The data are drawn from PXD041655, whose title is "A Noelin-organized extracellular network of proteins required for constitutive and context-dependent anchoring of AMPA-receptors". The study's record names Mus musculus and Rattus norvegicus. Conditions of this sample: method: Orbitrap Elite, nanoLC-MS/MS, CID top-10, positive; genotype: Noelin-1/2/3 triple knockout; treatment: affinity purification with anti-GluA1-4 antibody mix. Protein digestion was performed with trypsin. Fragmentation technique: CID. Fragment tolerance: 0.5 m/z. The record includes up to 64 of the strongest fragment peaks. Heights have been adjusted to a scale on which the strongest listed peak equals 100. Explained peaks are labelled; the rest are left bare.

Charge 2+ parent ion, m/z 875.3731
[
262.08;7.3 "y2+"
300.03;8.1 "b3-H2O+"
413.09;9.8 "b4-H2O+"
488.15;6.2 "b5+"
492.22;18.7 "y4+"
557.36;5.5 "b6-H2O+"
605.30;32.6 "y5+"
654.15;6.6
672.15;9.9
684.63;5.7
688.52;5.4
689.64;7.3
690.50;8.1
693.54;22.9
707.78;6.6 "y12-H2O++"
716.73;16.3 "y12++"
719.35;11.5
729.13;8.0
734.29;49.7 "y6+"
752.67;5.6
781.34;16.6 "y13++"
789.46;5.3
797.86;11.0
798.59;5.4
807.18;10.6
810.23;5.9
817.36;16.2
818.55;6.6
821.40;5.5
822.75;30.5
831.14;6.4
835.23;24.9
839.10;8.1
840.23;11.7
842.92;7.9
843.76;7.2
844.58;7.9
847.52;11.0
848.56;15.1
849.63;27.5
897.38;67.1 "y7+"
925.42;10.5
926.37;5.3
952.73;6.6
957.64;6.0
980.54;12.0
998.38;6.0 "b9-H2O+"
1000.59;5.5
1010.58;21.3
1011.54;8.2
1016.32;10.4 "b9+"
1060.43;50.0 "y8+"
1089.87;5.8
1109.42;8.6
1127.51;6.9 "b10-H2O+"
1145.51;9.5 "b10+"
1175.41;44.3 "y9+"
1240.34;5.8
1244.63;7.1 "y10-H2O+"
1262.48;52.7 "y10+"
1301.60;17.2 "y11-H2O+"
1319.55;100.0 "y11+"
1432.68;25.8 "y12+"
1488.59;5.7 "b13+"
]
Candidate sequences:
#1 STELGSDYYELS[+27.9949]DSR | 85%
PTMs: formylation on S12 | Mass error: -3.5 ppm | Backbone bonds with an ion: 11 of 14 | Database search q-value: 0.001 | Protein match: Microtubule-associated protein 2 (Map2, P20357) | Protein positions: 583-597 | Neutral mass: 1748.732 Da